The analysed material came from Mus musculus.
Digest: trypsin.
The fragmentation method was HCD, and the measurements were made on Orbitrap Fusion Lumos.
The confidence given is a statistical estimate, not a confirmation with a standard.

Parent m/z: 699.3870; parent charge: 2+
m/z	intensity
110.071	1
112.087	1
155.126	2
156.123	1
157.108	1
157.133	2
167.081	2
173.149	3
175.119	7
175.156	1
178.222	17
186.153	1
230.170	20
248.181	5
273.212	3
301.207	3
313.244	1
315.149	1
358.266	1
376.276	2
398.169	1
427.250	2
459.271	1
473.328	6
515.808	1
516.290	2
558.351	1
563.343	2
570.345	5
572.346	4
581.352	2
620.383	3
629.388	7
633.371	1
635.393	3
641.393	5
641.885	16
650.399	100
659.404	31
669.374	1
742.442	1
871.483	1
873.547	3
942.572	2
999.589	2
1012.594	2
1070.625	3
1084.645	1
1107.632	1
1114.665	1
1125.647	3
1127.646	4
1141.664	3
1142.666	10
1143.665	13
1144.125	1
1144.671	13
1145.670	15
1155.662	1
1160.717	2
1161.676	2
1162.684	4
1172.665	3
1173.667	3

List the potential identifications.
(tmt)-AGS(ph)K(tmt)GGNLR
ID confidence: 99%

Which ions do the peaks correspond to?
112.087 imm(R-NH3), 157.108 y1-H2O, 175.119 y1, 230.170 tag ion, 273.212 a1, 301.207 b1, 427.250 b3-H3PO4, 459.271 y4, 516.290 y5, 563.343 b8-H3PO4(2+), 650.399 prec-H3PO4(2+), 873.547 y6, 942.572 y7-H3PO4, 999.589 y8-H3PO4, 1012.594 b7-H3PO4